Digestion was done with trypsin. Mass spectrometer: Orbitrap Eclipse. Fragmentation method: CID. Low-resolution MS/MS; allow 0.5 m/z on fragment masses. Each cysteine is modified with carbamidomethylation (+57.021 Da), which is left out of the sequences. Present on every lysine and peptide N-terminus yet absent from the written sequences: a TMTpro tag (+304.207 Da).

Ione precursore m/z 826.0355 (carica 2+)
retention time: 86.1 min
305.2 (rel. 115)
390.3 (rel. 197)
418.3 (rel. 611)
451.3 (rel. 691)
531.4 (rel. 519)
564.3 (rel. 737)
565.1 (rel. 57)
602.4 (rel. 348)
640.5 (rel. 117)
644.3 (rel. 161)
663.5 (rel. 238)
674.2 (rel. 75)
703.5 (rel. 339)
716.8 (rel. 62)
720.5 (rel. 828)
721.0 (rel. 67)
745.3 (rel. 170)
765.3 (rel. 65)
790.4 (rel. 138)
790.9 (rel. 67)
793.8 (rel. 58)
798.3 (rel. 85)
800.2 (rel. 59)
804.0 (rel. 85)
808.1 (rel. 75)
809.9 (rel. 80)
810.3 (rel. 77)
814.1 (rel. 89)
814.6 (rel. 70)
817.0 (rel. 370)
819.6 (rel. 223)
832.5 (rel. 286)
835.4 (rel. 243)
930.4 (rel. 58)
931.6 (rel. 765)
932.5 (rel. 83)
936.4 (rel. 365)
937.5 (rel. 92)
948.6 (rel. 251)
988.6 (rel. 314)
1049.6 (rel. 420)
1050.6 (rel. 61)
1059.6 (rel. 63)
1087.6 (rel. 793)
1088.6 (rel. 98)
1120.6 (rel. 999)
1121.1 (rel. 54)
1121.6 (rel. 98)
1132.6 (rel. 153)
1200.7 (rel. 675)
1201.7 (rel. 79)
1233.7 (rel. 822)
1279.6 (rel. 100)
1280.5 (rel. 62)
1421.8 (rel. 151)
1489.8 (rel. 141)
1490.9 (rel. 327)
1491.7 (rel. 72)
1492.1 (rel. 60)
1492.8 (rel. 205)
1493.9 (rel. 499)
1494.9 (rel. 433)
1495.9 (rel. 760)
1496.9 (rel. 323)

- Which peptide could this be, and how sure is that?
  1. LIATEVGVLK 99%

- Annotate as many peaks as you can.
  y8 = 1120.6 | y4 = 720.5 | y9 = 1233.7 | b8 = 1087.6 | b6 = 931.6 | y2 = 564.3 | y1 = 451.3 | b9 = 1200.7 | b1 = 418.3 | b2 = 531.4 | y7 = 1049.6 | precursor-H2O++ = 817.0 | b3 = 602.4 | b4 = 703.5 | b7 = 988.6 | b5 = 832.5 | y6 = 948.6 | y3 = 663.5 | y5 = 819.6 | a1 = 390.3 | b8 isotope = 1088.6 | b6 isotope = 932.5 | b9 isotope = 1201.7 | b5-H2O = 814.6 | a8 = 1059.6 | y7 isotope = 1050.6 | y6-H2O = 930.4 | y2 isotope = 565.1

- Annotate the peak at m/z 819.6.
  For m/z 819.6, the assignment is y5: the last 5 residues (VGVLK), charge 1+.